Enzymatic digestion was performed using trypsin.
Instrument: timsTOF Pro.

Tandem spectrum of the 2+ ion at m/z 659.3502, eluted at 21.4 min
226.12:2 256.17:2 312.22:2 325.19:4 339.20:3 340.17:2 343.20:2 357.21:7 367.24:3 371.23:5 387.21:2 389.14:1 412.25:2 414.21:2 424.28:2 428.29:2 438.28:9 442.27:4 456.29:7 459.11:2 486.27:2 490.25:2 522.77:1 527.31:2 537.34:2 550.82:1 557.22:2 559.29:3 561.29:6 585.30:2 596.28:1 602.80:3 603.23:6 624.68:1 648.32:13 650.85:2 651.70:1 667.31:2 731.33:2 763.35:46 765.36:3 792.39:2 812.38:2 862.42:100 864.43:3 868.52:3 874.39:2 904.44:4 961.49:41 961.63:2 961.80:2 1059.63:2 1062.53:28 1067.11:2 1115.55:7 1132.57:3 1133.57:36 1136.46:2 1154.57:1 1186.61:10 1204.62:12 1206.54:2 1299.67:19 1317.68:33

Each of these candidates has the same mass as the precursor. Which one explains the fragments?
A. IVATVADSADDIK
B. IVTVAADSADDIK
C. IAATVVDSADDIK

C
b and y ions with a match: 6 for A, 6 for B and 13 for C.

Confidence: 99%
Fragment annotation: 256.17 (b3), 339.20 (b4-18), 343.20 (internal AATV), 357.21 (b4), 428.29 (a5), 438.28 (b5-18), 456.29 (b5), 490.25 (y4), 522.77 (y10-18^2+), 537.34 (b6-18), 561.29 (y5), 602.80 (y12^2+), 648.32 (y6), 650.85 (p-17^2+), 763.35 (y7), 862.42 (y8), 961.49 (y9), 1062.53 (y10), 1115.55 (y11-18), 1133.57 (y11), 1186.61 (y12-18), 1204.62 (y12)